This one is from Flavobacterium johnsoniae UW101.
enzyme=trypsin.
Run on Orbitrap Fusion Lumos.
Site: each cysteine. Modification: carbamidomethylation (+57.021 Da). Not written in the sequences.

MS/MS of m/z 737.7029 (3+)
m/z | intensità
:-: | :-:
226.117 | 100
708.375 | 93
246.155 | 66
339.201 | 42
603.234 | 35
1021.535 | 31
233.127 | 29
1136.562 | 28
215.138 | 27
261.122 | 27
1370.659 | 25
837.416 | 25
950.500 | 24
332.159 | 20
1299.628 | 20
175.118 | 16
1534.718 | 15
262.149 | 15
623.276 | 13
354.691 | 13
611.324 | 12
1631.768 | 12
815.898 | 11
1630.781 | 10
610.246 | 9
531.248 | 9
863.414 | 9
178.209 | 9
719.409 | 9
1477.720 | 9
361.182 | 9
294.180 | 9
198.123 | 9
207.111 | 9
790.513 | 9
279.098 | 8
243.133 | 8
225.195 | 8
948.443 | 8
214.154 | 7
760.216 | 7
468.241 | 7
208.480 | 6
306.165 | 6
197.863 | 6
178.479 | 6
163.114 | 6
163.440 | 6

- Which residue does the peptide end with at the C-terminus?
  Arginine, written R.

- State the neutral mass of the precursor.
  A neutral mass of 2210.087 Da follows from (m/z − 1.00728) × 3.

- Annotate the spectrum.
    175.12 y1+ +R
  246.16 y2+ +A
  361.18 y3+ +D
  611.32 y5+ +HI
  306.17 y5++
  708.38 y6+ +P
  354.69 y6++
  837.42 y7+ +E
  950.50 y8+ +L
  1021.54 y9+ +A
  1136.56 y10+ +D
  1299.63 y11+ +Y
  1370.66 y12+ +A
  1630.78 y14+ +PY
  815.90 y14++
  243.13 b2+ +EL
  468.24 b4+ +PQ
  215.14 a2+
  198.12 PQ-CO internal
  226.12 PQ internal
  233.13 PY-CO internal
  261.12 PY internal
  279.10 YD internal
  332.16 PYA internal
  339.20 LPQ internal
  610.25 PYAYD internal

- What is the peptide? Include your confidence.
  ELPQLPYAYDALEPHIDAR (0.99)